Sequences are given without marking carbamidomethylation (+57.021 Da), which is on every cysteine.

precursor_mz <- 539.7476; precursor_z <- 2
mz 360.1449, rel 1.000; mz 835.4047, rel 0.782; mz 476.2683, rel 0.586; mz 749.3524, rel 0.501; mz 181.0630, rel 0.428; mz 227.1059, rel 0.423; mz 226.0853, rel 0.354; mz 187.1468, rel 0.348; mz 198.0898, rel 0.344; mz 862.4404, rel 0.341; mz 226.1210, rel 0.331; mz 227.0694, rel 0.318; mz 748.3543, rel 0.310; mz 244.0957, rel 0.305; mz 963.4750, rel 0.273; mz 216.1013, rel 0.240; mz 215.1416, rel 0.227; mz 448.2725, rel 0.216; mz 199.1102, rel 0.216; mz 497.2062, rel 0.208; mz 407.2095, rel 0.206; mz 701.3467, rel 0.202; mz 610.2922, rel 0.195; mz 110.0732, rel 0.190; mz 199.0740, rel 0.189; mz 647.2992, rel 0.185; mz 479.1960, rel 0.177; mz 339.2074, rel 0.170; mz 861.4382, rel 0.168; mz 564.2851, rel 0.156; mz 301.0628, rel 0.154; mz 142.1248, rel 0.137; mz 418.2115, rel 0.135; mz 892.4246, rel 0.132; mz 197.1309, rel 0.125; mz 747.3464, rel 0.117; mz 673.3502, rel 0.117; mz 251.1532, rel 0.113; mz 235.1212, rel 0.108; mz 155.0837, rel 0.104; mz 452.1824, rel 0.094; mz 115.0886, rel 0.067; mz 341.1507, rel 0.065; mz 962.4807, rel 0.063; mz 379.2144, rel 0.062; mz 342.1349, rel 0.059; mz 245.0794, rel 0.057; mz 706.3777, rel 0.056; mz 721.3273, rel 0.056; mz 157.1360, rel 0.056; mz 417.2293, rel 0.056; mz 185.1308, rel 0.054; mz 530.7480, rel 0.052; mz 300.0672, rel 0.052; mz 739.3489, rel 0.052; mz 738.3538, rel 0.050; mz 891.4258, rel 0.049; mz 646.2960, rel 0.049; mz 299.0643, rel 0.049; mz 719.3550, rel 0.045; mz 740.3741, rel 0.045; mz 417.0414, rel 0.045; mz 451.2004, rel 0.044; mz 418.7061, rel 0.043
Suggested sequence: QDPQLHPED (prob. 99%)
PTMs: none; Calculated monoisotopic mass: 1077.4727 Da; Protein: Large ribosomal subunit protein bL28m (MRPL28, Q13084); Position in protein: 172-180; Taxon: Homo sapiens; Stretches of unproven order: Q1-D2, P7-D9
Peaks accounted for:
mz,ion
360.14,y3
497.21,y4
610.29,y5
738.35,y6
835.40,y7
244.10,b2
341.15,b3
719.36,b6
245.08,y2-H2O
342.13,y3-H2O
479.20,y4-H2O
721.33,y6-NH3
226.09,b2-H2O
227.07,b2-NH3
451.20,b4-H2O
452.18,b4-NH3
564.29,b5-H2O
701.35,b6-H2O
216.10,a2
530.75,p-H2O++
339.21,PQL internal
379.21,QLH internal
476.27,PQLH internal
110.07,immonium H

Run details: The biological material was derived from Homo sapiens. Fragmentation mode: HCD.